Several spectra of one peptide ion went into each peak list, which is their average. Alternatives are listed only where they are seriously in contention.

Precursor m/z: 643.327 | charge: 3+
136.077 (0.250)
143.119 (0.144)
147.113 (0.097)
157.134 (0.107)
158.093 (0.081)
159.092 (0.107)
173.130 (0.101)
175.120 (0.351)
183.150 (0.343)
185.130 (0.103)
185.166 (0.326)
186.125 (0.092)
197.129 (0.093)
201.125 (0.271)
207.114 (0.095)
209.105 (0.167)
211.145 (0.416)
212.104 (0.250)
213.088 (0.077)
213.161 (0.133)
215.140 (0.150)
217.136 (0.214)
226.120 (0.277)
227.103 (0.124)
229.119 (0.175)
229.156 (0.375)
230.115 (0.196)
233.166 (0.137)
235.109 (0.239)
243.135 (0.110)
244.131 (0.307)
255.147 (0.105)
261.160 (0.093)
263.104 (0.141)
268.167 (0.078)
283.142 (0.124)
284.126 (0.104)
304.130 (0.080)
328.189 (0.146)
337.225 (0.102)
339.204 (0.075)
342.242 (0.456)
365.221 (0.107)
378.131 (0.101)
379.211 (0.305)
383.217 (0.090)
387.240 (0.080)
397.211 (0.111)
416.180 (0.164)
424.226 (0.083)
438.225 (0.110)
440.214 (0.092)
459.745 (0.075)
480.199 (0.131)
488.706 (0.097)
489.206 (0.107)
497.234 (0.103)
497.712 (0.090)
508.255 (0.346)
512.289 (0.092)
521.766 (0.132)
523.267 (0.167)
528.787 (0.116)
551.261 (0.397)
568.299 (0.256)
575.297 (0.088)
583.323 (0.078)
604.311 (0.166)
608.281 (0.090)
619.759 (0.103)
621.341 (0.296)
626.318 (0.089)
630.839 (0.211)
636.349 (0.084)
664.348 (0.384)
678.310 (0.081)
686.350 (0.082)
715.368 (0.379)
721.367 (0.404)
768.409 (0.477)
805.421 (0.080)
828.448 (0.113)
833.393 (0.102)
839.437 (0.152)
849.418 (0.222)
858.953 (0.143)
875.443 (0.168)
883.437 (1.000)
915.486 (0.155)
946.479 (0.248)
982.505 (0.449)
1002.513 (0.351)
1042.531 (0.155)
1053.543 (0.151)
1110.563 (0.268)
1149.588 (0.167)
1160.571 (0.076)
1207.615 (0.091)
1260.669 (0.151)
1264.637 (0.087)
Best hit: AHN[Deamidated]GGIIGPGAVDFIEGFR (prob. 99%)
Chemical formula: C87H130N24O26 | Intensity explained: 39% | Bonds covered: 13 of 18
What each peak is: 175.120 is y(1), 379.211 is y(3), 508.255 is y(4), 621.341 is y(5), 768.409 is y(6), 883.437 is y(7), 982.505 is y(8), 1053.543 is y(9), 1110.563 is y(10), 1207.615 is y(11), 604.311 is y(11)(2+), 1264.637 is y(12), 209.105 is b(2), 551.261 is b(6), 664.348 is b(7), 721.367 is b(8), 875.443 is b(10), 438.225 is b(10)(2+), 946.479 is b(11), 1160.571 is b(13), 158.093 is y(1)-17, 523.267 is a(6), 636.349 is a(7), 212.104 is int GPG, 226.120 is int PGA, 268.167 is int IGP, 283.142 is int GPGA, 440.214 is int PGAVD

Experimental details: Source organism: Escherichia coli. Fragmentation = HCD.